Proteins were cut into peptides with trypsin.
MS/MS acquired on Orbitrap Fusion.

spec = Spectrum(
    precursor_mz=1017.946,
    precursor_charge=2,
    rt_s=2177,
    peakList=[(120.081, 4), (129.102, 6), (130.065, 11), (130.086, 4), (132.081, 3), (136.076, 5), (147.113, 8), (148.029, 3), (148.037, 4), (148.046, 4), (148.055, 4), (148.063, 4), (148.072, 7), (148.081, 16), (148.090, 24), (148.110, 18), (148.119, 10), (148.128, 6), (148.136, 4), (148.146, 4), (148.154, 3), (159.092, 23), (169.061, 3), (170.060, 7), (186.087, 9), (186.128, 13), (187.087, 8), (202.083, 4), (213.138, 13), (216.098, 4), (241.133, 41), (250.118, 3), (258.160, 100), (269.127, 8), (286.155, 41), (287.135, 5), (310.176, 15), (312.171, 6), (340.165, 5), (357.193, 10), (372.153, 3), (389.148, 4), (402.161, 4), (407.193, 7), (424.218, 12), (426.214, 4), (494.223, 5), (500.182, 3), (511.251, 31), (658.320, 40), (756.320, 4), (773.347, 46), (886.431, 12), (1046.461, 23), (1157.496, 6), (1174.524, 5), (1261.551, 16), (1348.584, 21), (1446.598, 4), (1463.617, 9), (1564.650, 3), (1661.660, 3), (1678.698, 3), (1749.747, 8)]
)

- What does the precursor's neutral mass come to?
  From (m/z − 1.00728) × 2 we get 2033.877 Da.

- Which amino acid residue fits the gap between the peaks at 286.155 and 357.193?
  Measured gap 71.038 versus residue mass 71.037: a match to alanine (A).

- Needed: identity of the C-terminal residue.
  K (lysine).

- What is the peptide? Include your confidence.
  WVANTDSSQC[Carbamidomethyl]IDFSNYK [99%]

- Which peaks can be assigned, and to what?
  - y1, 147.113
- y2, 310.176
- y3, 424.218
- y4, 511.251
- y5, 658.320
- y6, 773.347
- y7, 886.431
- y8, 1046.461
- y9, 1174.524
- y10, 1261.551
- y11, 1348.584
- y12, 1463.617
- y13, 1564.650
- y14, 1678.698
- y15, 1749.747
- b2, 286.155
- b3, 357.193
- y1-18, 129.102
- y1-17, 130.086
- y3-17, 407.193
- y4-17, 494.223
- y9-17, 1157.496
- a2, 258.160
- int. AN, 186.087
- int. SN, 202.083
- int. NT, 216.098
- int. ANT-18, 269.127
- int. ANT, 287.135
- int. C[Carbamidomethyl]ID, 389.148
- int. ANTD, 402.161
- imm. F, 120.081
- imm. Y, 136.076
- imm. W, 159.092

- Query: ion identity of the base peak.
  That peak, m/z 258.160, is a2: the first 2 residues (WV), charge 1+, minus CO.

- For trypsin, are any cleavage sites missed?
  No.

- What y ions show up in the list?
  y1, y2, y3, y4, y5, y6, y7, y8, y9, y10, y11, y12, y13, y14 and y15.